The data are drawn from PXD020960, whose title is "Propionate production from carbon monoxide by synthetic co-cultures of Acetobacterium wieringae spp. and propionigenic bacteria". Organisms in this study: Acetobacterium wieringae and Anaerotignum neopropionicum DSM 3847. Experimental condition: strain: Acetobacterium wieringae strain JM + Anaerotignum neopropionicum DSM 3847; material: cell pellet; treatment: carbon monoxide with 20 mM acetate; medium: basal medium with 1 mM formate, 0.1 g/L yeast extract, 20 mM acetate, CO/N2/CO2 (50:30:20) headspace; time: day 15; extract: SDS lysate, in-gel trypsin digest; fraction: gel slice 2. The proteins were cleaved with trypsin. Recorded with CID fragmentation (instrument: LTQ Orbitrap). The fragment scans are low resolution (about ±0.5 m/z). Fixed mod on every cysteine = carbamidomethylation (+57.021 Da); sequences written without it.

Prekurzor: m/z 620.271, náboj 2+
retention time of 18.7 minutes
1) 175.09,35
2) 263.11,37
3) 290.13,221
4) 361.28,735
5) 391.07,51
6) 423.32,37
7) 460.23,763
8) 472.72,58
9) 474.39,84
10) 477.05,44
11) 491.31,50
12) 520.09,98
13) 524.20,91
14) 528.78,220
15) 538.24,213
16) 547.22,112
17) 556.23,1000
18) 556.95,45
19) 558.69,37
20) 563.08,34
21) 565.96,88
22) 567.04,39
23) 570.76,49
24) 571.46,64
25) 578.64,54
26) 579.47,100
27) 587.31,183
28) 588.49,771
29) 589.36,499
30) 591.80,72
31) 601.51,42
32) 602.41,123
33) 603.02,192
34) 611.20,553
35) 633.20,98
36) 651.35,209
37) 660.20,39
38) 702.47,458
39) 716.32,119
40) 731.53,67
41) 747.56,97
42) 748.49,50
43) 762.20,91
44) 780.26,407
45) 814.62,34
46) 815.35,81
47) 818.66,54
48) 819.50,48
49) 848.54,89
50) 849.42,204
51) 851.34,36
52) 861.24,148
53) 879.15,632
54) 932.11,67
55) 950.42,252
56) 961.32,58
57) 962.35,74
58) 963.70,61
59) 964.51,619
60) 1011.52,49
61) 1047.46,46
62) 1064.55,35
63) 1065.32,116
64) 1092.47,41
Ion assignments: y1 = 175.09; y2 = 290.13; y3 = 361.28; y4 = 460.23; y5 = 589.36; y6 = 702.47; y7 = 849.42; y8 = 964.51; y9^2 = 556.23; y10^2 = 591.80; b4 = 391.07; b5 = 538.24; b6 = 651.35; b7 = 780.26; b8 = 879.15; b9 = 950.42; b10 = 1065.32; y9-18^2 = 547.22; b5-18 = 520.09; b6-18 = 633.20; b7-18 = 762.20; b8-18 = 861.24; b10-18 = 1047.46; a8 = 851.34; parent-18^2 = 611.20
Top hit: GAM(+15.99)DM(+15.99)LEVADR (99%)
PTMs: oxidation on M3 and oxidation on M5
Chemical formula: C48H82N14O20S2
Calculated monoisotopic mass: 1238.5271 Da
Backbone bonds with an ion: 10 of 10
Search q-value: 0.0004
Source protein: R-phenyllactate dehydratase subunit alpha (fldB, A0A136WE19)
Protein positions: 68-78
Stretches of unproven order: none